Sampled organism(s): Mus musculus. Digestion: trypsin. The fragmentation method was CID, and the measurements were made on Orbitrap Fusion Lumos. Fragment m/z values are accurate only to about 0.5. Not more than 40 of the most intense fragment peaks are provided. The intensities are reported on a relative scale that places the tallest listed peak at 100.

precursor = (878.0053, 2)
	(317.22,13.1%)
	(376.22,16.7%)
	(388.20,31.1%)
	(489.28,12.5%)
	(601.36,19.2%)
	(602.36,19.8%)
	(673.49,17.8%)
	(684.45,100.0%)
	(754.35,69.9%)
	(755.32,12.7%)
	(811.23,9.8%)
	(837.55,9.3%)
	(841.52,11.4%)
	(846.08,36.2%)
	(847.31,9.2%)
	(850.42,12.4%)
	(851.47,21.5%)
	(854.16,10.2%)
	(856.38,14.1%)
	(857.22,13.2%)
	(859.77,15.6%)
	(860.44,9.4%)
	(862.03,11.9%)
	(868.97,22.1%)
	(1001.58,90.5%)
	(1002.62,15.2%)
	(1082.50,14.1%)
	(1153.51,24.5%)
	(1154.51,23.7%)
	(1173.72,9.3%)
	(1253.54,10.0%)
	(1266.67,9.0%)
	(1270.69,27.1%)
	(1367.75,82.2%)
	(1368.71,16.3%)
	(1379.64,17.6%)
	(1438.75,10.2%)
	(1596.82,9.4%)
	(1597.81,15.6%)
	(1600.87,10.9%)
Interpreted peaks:
y12^2	684.45
y8	1001.58
y12	1367.75
b6	754.35
b2	388.20
y11	1270.69
b11	1153.51
p-H2O^2	868.97
y3	602.36
y4	673.49
b13	1379.64
y1	376.22
y12 isotope	1368.71
y8 isotope	1002.62
b10	1082.50
b1	317.22
b6 isotope	755.32
y2	489.28
y13	1438.75
y10	1173.72
b12	1266.67
Peptide: [TMT6plex]-SAPPGDGAAEALLK[TMT6plex]
Match confidence: 99%
Mods: a TMT 6/10/11-plex tag on the N-terminus and a TMT 6/10/11-plex tag on K14
Formula: C72[13C]8H133N17[15N]2O24
Calculated monoisotopic mass: 1753.9980 Da
Mass error: -1.1 ppm
Bonds covered: 9 of 13
Organism: Mus musculus